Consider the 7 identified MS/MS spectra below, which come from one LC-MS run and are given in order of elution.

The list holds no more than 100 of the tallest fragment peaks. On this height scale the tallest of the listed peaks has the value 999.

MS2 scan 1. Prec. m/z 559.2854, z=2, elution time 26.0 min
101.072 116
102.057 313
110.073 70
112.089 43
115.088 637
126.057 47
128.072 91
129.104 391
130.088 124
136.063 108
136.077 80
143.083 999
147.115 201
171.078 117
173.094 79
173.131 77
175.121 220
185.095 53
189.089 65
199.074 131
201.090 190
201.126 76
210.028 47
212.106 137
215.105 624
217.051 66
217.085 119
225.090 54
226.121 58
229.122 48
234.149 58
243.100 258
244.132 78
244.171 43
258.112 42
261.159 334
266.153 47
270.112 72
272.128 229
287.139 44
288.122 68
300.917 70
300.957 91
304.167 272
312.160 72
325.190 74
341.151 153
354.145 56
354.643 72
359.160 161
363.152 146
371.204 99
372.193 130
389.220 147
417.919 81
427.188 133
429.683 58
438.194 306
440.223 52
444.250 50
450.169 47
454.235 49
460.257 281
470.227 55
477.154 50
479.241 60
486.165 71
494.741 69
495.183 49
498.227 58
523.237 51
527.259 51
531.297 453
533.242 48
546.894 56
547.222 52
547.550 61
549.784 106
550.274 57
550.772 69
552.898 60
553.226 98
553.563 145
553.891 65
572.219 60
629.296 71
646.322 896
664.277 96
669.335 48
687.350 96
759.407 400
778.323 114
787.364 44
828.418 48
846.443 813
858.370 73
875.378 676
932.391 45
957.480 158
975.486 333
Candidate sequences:
1. AAESLDAAQNK (secure)
Fragment ions: 147.115 is y1 +K; 261.159 is y2 +N; 389.220 is y3 +Q; 460.257 is y4 +A; 531.297 is y5 +A; 266.153 is y5++; 646.322 is y6 +D; 759.407 is y7 +L; 846.443 is y8 +S; 975.486 is y9 +E; 143.083 is b2 +AA; 272.128 is b3 +E; 359.160 is b4 +S; 129.104 is y1-H2O; 130.088 is y1-NH3; 372.193 is y3-NH3; 629.296 is y6-NH3; 371.204 is y7-H2O++; 957.480 is y9-H2O; 479.241 is y9-H2O++; 341.151 is b4-H2O; 454.235 is b5-H2O; 115.088 is a2; 244.132 is a3; 550.274 is prec-H2O++; 550.772 is prec-NH3++; 173.094 is internal AE-CO; 173.131 is internal SL-CO; 189.089 is internal ES-CO; 199.074 is internal ES-H2O; 201.090 is internal AE; 201.126 is internal SL; 217.085 is internal ES; 229.122 is internal LD; 258.112 is internal DAA; 270.112 is internal AES-H2O; 288.122 is internal AES; 101.072 is imm Q; 102.057 is imm E

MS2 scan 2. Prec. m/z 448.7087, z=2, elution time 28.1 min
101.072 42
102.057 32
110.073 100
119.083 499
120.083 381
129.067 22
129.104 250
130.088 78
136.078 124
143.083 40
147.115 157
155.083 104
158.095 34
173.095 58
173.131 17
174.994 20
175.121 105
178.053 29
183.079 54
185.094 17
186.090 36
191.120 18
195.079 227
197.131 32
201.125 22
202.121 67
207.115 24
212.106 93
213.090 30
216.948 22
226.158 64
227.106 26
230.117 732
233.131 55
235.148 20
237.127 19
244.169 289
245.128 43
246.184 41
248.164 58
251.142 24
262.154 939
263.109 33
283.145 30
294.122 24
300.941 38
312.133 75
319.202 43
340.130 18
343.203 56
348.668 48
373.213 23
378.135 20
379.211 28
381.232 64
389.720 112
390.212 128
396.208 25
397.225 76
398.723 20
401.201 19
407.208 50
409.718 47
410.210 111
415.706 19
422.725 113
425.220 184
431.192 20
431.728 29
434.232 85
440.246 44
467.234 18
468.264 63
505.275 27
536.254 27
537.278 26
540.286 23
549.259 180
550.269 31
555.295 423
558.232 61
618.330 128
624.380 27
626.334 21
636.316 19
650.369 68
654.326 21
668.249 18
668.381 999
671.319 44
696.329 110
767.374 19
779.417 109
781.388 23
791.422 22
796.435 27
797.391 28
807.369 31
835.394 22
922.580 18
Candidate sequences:
1. EAFDDATK (probable)
Fragment ions: 147.115 is y1 +K; 248.164 is y2 +T; 319.202 is y3 +A; 434.232 is y4 +D; 549.259 is y5 +D; 696.329 is y6 +F; 348.668 is y6++; 767.374 is y7 +A; 129.104 is y1-H2O; 130.088 is y1-NH3; 183.079 is b2-H2O; 102.057 is a1; 173.095 is a2; 120.083 is imm F

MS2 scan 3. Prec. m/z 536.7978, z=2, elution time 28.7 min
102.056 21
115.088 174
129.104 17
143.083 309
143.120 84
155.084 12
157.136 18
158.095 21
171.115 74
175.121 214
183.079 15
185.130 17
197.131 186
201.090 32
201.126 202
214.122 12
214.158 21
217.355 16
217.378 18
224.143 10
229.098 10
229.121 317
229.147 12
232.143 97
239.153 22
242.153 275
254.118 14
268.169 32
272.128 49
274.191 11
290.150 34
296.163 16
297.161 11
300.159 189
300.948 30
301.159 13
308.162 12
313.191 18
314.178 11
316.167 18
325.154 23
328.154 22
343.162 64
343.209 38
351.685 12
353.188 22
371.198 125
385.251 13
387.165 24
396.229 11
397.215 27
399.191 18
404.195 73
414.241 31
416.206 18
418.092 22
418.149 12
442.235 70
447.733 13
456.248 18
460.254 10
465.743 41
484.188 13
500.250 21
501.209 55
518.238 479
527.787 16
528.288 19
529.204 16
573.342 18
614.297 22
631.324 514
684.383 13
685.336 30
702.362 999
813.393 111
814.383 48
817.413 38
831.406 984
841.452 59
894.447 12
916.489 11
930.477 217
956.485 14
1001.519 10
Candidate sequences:
1. VRDELVEGR (probable)
Fragment ions: 175.121 is y1 +R; 232.143 is y2 +G; 460.254 is y4 +VE; 573.342 is y5 +L; 817.413 is y7 +DE; 500.250 is b4; 841.452 is b7 +LVE; 158.095 is y1-NH3; 684.383 is y6-H2O; 956.485 is y8-NH3; 239.153 is b2-NH3; 343.209 is a3; 527.787 is prec-H2O++; 528.288 is prec-NH3++; 102.056 is imm E
Probably co-isolated: AAVEAINNDR [z=2] - 143.083 is b2; 242.153 is b3; 290.150 is y2; 371.198 is b4; 404.195 is y3; 442.235 is b5; 518.238 is y4; 631.324 is y5; 702.362 is y6; 831.406 is y7; 930.477 is y8

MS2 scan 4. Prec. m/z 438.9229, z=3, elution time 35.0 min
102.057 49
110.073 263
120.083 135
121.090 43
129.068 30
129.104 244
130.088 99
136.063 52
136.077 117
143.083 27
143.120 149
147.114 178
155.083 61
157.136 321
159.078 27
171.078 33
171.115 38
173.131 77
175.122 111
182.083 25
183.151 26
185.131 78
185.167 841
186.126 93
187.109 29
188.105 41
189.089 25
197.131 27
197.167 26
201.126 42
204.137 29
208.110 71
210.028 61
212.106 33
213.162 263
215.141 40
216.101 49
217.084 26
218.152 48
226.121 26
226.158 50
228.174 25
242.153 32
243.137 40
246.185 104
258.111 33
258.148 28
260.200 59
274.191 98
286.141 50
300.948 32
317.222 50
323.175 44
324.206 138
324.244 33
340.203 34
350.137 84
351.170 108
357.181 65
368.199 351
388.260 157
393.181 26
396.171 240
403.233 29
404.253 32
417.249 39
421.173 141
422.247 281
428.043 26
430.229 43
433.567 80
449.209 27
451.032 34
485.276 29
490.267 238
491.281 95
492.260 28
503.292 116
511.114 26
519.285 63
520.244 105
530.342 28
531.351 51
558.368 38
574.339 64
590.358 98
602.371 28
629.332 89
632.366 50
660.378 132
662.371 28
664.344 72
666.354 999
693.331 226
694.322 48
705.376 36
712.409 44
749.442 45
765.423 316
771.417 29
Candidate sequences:
1. LNKEVAGISEVR (probable)
Fragment ions: 175.122 is y1 +R; 274.191 is y2 +V; 403.233 is y3 +E; 490.267 is y4 +S; 660.378 is y6 +GI; 485.276 is b4; 243.137 is b4++; 712.409 is b7 +VAG; 102.057 is imm E
Probably co-isolated: IVYDAAVK [z=2] - 147.114 is y1; 213.162 is b2; 246.185 is y2; 317.222 is y3; 388.260 is y4; 503.292 is y5; 666.354 is y6; 765.423 is y7

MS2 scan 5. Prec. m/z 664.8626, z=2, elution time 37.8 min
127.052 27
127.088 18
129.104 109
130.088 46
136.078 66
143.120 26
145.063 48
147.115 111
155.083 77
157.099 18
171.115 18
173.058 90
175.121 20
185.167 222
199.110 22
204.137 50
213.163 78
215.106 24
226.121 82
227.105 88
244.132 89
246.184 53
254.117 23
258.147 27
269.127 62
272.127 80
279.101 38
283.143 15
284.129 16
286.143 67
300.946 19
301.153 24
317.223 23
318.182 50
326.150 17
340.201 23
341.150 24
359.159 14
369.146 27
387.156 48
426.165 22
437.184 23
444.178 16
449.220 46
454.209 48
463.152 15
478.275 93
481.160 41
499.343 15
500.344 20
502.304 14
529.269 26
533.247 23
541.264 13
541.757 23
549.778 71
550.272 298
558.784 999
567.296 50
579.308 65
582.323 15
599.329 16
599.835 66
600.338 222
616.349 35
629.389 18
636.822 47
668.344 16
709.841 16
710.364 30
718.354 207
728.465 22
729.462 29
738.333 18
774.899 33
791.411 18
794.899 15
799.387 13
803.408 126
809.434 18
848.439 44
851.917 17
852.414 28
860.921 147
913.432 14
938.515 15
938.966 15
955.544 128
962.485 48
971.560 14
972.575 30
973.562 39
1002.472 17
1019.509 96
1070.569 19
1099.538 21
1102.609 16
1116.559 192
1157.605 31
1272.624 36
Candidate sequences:
1. LVPGNGQITMNGK (secure)
Fragment ions: 147.115 is y1 +K; 204.137 is y2 +G; 318.182 is y3 +N; 449.220 is y4 +M; 550.272 is y5 +T; 791.411 is y7 +QI; 848.439 is y8 +G; 962.485 is y9 +N; 1019.509 is y10 +G; 1116.559 is y11 +P; 558.784 is y11++; 213.163 is b2 +LV; 129.104 is y1-H2O; 130.088 is y1-NH3; 301.153 is y3-NH3; 533.247 is y5-NH3; 1002.472 is y10-NH3; 1099.538 is y11-NH3; 549.778 is y11-H2O++; 185.167 is a2; 127.088 is internal PG-CO; 155.083 is internal PG; 269.127 is internal PGN; 326.150 is internal PGNG; 454.209 is internal PGNGQ; 567.296 is internal PGNGQI

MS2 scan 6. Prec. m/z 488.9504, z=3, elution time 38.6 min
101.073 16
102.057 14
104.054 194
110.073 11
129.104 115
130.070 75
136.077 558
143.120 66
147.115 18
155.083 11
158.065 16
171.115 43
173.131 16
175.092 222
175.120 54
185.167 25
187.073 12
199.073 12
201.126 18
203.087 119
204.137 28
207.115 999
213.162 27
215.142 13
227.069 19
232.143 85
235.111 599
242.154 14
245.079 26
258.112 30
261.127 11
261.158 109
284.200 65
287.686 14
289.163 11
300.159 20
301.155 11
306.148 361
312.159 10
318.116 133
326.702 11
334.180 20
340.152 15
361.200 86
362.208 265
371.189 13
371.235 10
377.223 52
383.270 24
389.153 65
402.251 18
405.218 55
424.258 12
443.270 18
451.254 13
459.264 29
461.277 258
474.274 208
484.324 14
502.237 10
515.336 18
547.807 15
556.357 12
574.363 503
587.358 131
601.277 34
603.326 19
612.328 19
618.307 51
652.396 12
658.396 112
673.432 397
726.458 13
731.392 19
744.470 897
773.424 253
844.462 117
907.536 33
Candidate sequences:
1. LKELEAEHLINR (probable)
Fragment ions: 175.120 is y1 +R; 289.163 is y2 +N; 402.251 is y3 +I; 515.336 is y4 +L; 652.396 is y5 +H; 326.702 is y5++; 547.807 is y9++; 612.328 is y10++ +E; 451.254 is y11+++ +K; 371.235 is b3 +LKE; 484.324 is b4 +L; 603.326 is y10-H2O++; 102.057 is imm E; 110.073 is imm H
Probably co-isolated: AYAVIVTGGK [z=2] - 147.115 is y1; 204.137 is y2; 235.111 is b2; 261.158 is y3; 306.148 is b3; 362.208 is y4; 405.218 is b4; 461.277 is y5; 574.363 is y6; 673.432 is y7; 744.470 is y8; 907.536 is y9

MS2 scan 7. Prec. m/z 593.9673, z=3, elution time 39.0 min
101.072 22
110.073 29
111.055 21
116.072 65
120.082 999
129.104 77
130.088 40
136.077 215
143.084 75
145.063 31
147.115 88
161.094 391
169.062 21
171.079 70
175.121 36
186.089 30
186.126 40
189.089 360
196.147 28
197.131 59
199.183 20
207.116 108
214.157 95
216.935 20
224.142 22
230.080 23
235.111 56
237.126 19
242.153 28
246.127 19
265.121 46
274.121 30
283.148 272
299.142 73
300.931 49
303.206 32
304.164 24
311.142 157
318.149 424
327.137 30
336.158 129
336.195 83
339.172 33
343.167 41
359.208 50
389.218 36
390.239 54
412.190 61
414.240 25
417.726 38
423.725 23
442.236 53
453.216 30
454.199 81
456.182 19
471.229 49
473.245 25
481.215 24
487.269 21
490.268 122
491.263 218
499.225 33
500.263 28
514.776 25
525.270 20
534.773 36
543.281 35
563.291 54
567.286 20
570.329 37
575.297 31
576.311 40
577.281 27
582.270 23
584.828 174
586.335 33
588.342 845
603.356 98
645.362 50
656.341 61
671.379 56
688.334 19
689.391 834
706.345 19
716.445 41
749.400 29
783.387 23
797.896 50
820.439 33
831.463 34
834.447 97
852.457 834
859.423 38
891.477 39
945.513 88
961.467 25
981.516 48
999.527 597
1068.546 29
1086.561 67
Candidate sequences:
1. ANGPEPWHAAYVQPSR (probable)
Fragment ions: 175.121 is y1 +R; 359.208 is y3 +PS; 487.269 is y4 +Q; 586.335 is y5 +V; 749.400 is y6 +Y; 820.439 is y7 +A; 891.477 is y8 +A; 514.776 is y9++ +H; 656.341 is y11++ +PW; 797.896 is y14++ +GPE; 186.089 is b2 +AN; 169.062 is b2-NH3; 101.072 is imm Q; 110.073 is imm H; 136.077 is imm Y
Probably co-isolated: TSFYTPTSGVK [z=2] - 147.115 is y1; 189.089 is b2; 303.206 is y3; 336.158 is b3; 390.239 is y4; 499.225 is b4; 588.342 is y6; 689.391 is y7; 852.457 is y8; 999.527 is y9; 1086.561 is y10

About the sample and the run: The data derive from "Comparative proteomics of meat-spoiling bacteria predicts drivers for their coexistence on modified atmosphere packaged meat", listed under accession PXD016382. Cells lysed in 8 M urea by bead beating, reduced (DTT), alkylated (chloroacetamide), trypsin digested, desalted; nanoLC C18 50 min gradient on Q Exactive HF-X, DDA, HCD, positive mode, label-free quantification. Conditions of this sample: material: bacterial cells; medium: meat simulation medium; time: exponential growth phase. Protease used: trypsin. Precursors were fragmented using HCD; instrument: Q Exactive HF-X.